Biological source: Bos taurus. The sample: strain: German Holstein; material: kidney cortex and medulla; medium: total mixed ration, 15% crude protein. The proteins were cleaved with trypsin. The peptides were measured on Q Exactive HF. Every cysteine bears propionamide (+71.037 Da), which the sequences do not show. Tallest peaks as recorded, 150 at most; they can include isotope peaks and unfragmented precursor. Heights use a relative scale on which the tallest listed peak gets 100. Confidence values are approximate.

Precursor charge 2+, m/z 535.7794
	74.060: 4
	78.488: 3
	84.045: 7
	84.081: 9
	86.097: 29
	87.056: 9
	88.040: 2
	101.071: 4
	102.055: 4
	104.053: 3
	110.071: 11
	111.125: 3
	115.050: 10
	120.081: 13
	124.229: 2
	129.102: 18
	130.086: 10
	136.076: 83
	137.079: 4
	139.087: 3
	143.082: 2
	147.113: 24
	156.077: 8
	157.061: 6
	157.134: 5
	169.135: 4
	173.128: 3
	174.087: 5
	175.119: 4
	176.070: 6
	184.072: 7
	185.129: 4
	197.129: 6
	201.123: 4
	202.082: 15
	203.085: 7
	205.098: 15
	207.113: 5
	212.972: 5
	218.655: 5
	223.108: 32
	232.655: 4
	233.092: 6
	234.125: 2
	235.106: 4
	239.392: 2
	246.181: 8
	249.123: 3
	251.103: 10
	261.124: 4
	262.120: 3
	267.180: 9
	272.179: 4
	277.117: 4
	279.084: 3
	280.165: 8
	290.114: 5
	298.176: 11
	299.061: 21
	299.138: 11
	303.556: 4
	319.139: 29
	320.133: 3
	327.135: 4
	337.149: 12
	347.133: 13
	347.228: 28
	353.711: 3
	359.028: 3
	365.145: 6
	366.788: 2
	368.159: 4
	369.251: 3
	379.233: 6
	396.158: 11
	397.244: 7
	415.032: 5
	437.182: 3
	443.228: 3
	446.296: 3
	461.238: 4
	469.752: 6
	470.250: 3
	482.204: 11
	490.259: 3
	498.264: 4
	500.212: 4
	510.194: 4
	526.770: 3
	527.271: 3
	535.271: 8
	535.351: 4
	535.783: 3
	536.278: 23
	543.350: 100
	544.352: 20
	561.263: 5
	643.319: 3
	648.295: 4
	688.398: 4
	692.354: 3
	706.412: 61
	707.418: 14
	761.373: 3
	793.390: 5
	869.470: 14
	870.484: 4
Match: GGSYYPVTVK - near certain, 99%
Modified residues: none
Elemental formula: C50H75N11O15
Theoretical neutral mass: 1069.5444 Da
Mass error: -0.2 ppm
Matched intensity: 63%
Backbone bonds with an ion: 8 of 9
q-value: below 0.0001
From protein: Methylcrotonoyl-CoA carboxylase beta chain, mitochondrial (MCCC2, E1BPP6)
Residues: 142-151
Organism: Bos taurus
Precursor neutral mass: 1069.544 Da
Residues whose order the peaks leave open: none
Marked peaks: y1 +K (147.11); y2 +V (246.18); y3 +T (347.23); y4 +V (446.30); y5 +P (543.35); y5++ (272.18); y6 +Y (706.41); y6++ (353.71); y7 +Y (869.47); b2 +GG (115.05); b3 +S (202.08); b4 +Y (365.15); y1-H2O (129.10); y1-NH3 (130.09); y6-H2O (688.40); y8-H2O++ (469.75); y9-H2O++ (498.26); b3-H2O (184.07); b4-H2O (347.13); b5-H2O (510.19); a2 (87.06); a3 (174.09); a4 (337.15); prec-H2O++ (526.77); prec-NH3++ (527.27); prec++ (535.78); int(PV-CO) (169.14); int(VT-CO) (173.13); int(PV) (197.13); int(VT) (201.12); int(SY-CO) (223.11); int(SY-H2O) (233.09); int(SY) (251.10); int(YP) (261.12); int(PVT-H2O) (280.17); int(PVT) (298.18); int(YY-CO) (299.14); int(YY) (327.14); int(PVTV) (397.24); int(YPVT) (461.24); imm T (74.06); imm K-NH3 (84.08); imm Y (136.08); imm Y isotope (137.08); y8-H2O++ isotope (470.25); y5 isotope (544.35); y6 isotope (707.42)